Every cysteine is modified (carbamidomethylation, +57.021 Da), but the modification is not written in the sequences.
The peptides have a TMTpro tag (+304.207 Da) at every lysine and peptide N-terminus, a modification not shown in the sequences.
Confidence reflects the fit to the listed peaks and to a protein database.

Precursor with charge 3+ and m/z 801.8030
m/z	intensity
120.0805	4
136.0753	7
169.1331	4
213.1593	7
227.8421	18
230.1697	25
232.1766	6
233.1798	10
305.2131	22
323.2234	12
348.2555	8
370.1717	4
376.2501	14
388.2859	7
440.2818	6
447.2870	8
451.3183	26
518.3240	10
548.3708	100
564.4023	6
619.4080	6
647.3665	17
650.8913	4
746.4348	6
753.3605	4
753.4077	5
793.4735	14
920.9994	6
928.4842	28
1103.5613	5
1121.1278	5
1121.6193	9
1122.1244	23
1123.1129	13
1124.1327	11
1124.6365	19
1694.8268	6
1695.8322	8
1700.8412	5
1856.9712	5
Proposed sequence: ASTSGLGIKDEGDIK
Assignment confidence: 60%
Measured neutral mass: 2402.387 Da
Labelled peaks:
intact tag	305.2131
a1	348.2555
b1	376.2501
y1	451.3183
y2	564.4023

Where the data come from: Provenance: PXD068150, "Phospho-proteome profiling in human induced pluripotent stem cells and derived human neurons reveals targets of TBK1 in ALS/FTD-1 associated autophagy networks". The biological material was derived from Homo sapiens. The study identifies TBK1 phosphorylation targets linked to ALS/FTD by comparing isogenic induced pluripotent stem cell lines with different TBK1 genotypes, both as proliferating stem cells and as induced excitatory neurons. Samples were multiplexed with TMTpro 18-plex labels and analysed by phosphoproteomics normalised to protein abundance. Sample conditions: method: TMTpro 18-plex, Orbitrap HCD MS2. Proteolysis was carried out with trypsin. Fragmentation method: HCD.